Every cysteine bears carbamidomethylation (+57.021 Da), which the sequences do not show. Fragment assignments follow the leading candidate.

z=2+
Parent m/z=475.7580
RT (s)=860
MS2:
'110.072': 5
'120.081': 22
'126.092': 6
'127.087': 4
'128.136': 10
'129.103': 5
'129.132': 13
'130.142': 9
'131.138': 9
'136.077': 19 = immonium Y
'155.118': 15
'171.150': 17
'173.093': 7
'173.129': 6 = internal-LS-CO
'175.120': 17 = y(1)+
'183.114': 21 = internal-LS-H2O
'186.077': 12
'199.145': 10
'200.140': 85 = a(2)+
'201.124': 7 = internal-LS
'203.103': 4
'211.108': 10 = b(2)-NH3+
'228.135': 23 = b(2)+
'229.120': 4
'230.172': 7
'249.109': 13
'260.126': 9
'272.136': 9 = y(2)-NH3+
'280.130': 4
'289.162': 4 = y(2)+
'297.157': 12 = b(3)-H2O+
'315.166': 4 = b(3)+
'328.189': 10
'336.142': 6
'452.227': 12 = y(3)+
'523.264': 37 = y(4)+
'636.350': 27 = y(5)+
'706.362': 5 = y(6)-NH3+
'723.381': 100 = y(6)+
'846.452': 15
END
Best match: NLSIAYNR 0.99
Error: +3.5 ppm | Matched intensity: 65% | Bonds covered: 6 of 7 | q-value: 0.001 | Observed mass: 949.501 Da | Order not shown by the fragments: N1-L2

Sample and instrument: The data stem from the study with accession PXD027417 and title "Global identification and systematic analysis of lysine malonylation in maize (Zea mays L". In terms of species, the sample is from Zea mays. Experimental condition: strain: Qingnong-11; material: young leaves; time: four-leaf stage; setting: greenhouse, 25 °C; extract: anti-malonyllysine antibody enrichment of tryptic peptides. Peptides were produced with trypsin as the protease. Setup: Q Exactive Plus, HCD.